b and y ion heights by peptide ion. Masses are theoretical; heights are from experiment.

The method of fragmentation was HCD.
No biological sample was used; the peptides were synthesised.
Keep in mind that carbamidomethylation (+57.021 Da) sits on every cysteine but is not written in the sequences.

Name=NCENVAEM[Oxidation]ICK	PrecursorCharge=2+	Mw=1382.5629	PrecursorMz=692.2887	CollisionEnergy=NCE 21
m/z | rel. int. | annotation
---: | ---: | ---:
147.1128 | 0.17 | y1
275.0808 | 0.61 | b2
307.1435 | 0.21 | y2
404.1234 | 0.22 | b3
420.2275 | 0.09 | y3
518.1664 | 0.19 | b4
567.2629 | 0.18 | y4
617.2348 | 0.50 | b5
635.2672 | 0.26 | y10++
688.2719 | 0.10 | b6
696.3055 | 0.32 | y5
767.3427 | 1.00 | y6
817.3145 | 0.04 | b7
866.4110 | 0.23 | y7
964.3499 | 0.05 | b8
980.4540 | 0.45 | y8
1077.4340 | 0.09 | b9
1109.4966 | 0.57 | y9
1237.4646 | 0.09 | b10

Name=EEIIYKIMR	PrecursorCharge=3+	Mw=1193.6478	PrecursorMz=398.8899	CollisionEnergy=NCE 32
m/z | rel. int. | annotation
---: | ---: | ---:
175.1190 | 0.39 | y1
259.0925 | 0.07 | b2
274.1729 | 0.18 | y4++
306.1594 | 0.33 | y2
355.7045 | 0.41 | y5++
372.1765 | 0.02 | b3
412.2466 | 0.26 | y6++
419.2435 | 1.00 | y3
468.7886 | 0.05 | y7++
547.3384 | 0.95 | y4
710.4018 | 0.99 | y5
823.4858 | 0.13 | y6

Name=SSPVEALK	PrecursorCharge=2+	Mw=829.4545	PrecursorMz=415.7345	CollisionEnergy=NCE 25
m/z | rel. int. | annotation
---: | ---: | ---:
147.1128 | 0.02 | y1
175.0713 | 0.15 | b2
260.1969 | 0.01 | y2
272.1241 | 0.01 | b3
328.7025 | 1.00 | y6++
331.2340 | 0.01 | y3
371.1925 | 0.01 | b4
372.2185 | 0.03 | y7++
460.2766 | 0.05 | y4
559.3450 | 0.05 | y5
656.3978 | 0.40 | y6
743.4298 | 0.01 | y7

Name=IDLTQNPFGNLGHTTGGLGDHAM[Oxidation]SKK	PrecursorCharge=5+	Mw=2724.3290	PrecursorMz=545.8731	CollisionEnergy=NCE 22
m/z | rel. int. | annotation
---: | ---: | ---:
147.1128 | 0.02 | y1
229.1183 | 0.19 | b2
342.2024 | 0.05 | b3
359.1892 | 0.05 | y6++
440.2188 | 0.02 | y13+++
443.2500 | 0.07 | b4
504.9123 | 0.05 | y15+++
530.2662 | 0.05 | y10++
571.3086 | 0.14 | b5
580.6213 | 0.06 | y17+++
599.6285 | 0.98 | y18+++
609.3008 | 0.07 | y12++
648.6512 | 0.25 | y19+++
659.8246 | 0.04 | y13++
681.0022 | 1.00 | y20+++
685.3515 | 0.24 | b6
719.0165 | 0.08 | y21+++
782.4043 | 0.05 | b7

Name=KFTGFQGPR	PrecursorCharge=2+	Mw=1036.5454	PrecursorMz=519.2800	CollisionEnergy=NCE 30
m/z | rel. int. | annotation
---: | ---: | ---:
175.1190 | 0.01 | y1
272.1717 | 0.01 | y2
276.1707 | 0.13 | b2
329.1932 | 0.04 | y3
377.2183 | 0.02 | b3
381.6983 | 0.01 | y7++
457.2518 | 0.05 | y4
581.3082 | 0.01 | b5
604.3202 | 0.06 | y5
661.3416 | 0.26 | y6
709.3668 | 0.01 | b6
762.3893 | 1.00 | y7
909.4577 | 0.94 | y8